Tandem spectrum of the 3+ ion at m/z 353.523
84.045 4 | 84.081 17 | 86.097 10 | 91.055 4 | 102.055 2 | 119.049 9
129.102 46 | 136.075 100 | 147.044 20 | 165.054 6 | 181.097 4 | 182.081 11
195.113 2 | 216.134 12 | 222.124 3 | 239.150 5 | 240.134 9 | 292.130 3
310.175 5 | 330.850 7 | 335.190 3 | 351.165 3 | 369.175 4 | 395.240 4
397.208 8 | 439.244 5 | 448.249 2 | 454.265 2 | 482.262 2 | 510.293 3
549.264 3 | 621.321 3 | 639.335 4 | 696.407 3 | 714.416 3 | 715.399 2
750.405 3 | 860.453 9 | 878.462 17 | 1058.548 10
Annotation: 182.081 -> y1; 310.175 -> y2; 397.208 -> y3; 510.293 -> y4; 639.335 -> y5; 448.249 -> y7++; 292.130 -> b2; 549.264 -> b4; 439.244 -> b7++; 621.321 -> y5-H2O; 750.405 -> y6-NH3; 878.462 -> y7-NH3; 860.453 -> b7-NH3; 1058.548 -> precursor; 216.134 -> internal SK; 84.045 -> imm E-H2O; 84.081 -> imm K-NH3; 86.097 -> imm L/I; 102.055 -> imm E; 136.075 -> imm Y
Proposed peptide: YQKELSKY (secure, 99%)
Mods: none
Chemical formula: C49H75N11O15
Matched intensity: 62%
Backbone bonds with an ion: 7 of 7
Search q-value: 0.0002
Source protein: Syntaxin-binding protein 1 (STXBP1, P61764)
Residues the ladder does not order: none

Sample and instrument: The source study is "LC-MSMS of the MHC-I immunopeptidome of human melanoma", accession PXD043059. organism=Homo sapiens. Sample details: extract: MHC class I immunoprecipitated peptides. Protease treatment was omitted before the peptides were measured. Source instrument: orbitrap.